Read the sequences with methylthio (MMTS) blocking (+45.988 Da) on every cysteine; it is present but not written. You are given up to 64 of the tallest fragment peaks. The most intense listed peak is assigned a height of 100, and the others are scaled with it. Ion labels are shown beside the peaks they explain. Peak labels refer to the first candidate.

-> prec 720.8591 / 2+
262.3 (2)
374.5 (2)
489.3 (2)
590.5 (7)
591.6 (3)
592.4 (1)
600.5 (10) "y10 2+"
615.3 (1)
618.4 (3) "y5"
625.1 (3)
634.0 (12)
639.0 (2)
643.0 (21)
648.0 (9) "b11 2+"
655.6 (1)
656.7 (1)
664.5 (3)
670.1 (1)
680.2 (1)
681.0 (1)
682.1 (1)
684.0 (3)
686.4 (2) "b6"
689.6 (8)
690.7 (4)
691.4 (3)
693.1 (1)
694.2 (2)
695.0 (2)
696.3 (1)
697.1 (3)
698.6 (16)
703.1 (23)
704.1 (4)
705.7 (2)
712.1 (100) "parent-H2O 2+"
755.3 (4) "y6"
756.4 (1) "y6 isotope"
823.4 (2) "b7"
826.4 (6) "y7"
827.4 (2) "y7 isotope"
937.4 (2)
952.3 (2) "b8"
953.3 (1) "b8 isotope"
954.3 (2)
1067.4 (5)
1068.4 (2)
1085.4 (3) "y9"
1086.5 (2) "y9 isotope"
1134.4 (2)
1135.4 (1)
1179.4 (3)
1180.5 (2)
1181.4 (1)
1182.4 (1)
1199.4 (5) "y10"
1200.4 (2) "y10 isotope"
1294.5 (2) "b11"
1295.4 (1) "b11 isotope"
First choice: LKNMQAHEDNIK
Match probability: 0.90
Other candidates: none
Modifications: none
Elemental formula: C60H101N19O20S
Mass error: -10.7 ppm
Matched intensity: 50%
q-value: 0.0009
Neutral mass: 1439.704 Da
Residues whose order the peaks leave open: L1-K2, M4-Q5, D9-I11

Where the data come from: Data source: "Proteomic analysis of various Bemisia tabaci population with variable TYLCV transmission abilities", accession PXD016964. The biological source of the sample is Bemisia tabaci. The sample: material: whole adult insects; medium: cotton seedlings. Proteolytic enzyme: trypsin. The spectra were recorded on LTQ Orbitrap Velos. Expect fragment mass errors of up to 0.5 m/z.